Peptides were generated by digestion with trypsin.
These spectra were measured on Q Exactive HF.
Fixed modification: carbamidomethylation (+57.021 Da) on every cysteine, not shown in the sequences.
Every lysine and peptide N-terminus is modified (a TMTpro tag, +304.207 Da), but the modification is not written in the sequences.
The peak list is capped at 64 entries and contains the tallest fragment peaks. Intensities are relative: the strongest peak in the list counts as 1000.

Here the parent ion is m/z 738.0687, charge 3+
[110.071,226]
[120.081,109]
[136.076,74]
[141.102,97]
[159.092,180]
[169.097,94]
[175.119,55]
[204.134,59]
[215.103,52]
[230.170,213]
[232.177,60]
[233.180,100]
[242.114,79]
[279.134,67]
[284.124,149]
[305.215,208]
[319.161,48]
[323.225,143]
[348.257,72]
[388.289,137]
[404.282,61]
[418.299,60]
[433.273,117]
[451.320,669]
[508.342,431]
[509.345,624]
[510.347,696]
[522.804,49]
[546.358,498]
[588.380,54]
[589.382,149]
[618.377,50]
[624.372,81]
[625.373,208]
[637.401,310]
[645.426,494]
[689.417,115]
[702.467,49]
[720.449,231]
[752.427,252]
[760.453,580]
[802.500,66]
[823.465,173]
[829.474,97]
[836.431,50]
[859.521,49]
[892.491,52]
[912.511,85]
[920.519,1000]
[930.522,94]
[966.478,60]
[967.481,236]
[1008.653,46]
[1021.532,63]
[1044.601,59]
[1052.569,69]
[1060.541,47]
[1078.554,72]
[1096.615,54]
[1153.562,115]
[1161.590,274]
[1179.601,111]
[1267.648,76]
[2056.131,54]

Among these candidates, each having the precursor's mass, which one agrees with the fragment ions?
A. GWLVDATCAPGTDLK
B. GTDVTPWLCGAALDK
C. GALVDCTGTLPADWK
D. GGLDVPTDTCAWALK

C, namely GALVDCTGTLPADWK.

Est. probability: 0.99
Annotated peaks: y(1) (451.320), y(2) (637.401), y(3) (752.427), y(4) (823.465), y(5) (920.519), b(2) (433.273), b(3) (546.358), b(4) (645.426), b(5) (760.453), b(7) (1021.532), b(8) (1078.554), b(9) (1179.601), b(8)-H2O (1060.541), b(9)-H2O (1161.590), int PA-CO (141.102), int PA (169.097), int VD (215.103), int PAD (284.124), imm. W (159.092), tag ion (305.215)